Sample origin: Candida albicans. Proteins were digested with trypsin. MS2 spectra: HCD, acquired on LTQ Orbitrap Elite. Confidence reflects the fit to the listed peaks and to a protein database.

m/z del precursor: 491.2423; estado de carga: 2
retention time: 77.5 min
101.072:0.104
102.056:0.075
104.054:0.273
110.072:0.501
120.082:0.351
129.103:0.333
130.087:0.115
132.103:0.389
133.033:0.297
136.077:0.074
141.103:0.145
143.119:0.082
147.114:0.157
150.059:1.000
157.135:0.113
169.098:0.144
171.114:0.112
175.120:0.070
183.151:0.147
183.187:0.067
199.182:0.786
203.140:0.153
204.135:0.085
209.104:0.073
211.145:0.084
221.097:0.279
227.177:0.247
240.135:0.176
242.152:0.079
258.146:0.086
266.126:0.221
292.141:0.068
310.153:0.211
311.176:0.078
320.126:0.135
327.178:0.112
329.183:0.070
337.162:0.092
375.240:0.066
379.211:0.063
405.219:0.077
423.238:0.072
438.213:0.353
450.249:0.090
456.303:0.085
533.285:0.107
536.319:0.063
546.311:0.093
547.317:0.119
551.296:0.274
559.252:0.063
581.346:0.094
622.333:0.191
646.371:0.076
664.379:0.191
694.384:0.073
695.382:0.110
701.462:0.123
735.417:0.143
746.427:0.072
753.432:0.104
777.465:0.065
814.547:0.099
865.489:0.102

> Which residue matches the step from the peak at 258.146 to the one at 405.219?
The distance between the peaks is 147.073, which fits the residue mass of phenylalanine (F), 147.068.

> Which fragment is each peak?
ion	m/z
y1 +M	150.06
y2 +A	221.10
b2 +EK	258.15
b3 +F	405.22
b2-18	240.14
b5-18	559.25
b6-17^2	337.16
a1	102.06
int. FGD	320.13
immonium M	104.05
immonium F	120.08

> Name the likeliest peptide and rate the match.
EKFGDLAAM, 98%

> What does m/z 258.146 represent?
You are looking at b2 at m/z 258.146, which corresponds to the first 2 residues (EK), charge 1+.

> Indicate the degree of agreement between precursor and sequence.
Against the calculated m/z of 491.2391, the error is +6.4 ppm.

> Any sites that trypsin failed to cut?
1, located after K2.

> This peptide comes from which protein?
ATP synthase subunit d, mitochondrial (ATP7, Q59PV8), residues 166 to 174.